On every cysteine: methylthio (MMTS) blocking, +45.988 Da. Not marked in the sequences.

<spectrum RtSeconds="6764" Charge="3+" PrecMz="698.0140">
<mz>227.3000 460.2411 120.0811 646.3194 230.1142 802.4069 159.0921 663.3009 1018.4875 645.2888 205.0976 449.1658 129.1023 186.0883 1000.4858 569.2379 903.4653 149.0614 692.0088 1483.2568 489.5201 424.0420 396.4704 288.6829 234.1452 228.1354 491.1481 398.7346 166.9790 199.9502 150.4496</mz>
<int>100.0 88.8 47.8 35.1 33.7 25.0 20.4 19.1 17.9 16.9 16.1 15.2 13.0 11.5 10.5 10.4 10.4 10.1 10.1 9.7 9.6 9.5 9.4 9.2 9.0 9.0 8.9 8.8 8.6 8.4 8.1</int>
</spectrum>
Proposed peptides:
1) FGEDTIIANLDTGVWPESK - near certain
Modifications: none | Theoretical neutral mass: 2091.0161 Da | Precursor mass error: +2.0 ppm | Explained intensity: 61% | Backbone bonds with an ion: 9 of 18 | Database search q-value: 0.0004 | Precursor neutral mass: 2091.020 Da
Interpreted peaks: 234.1452 y2; 460.2411 y4; 646.3194 y5; 802.4069 y7; 903.4653 y8; 1018.4875 y9; 205.0976 b2; 449.1658 b4; 663.3009 b6; 129.1023 y1-H2O; 1000.4858 y9-H2O; 645.2888 b6-H2O; 692.0088 precursor-H2O+++; 186.0883 AN internal; 228.1354 NL internal; 120.0811 immonium F; 159.0921 immonium W

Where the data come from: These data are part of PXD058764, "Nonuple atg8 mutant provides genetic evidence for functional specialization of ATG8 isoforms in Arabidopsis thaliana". The biological material was derived from Arabidopsis thaliana. Sample details: strain: Col-0; material: seedlings, 7-day-old; extract: streptavidin pull-down of biotinylated proteins, on-bead trypsin digest. The digestion used trypsin. The fragmentation method was HCD, and the measurements were made on Orbitrap Exploris 480.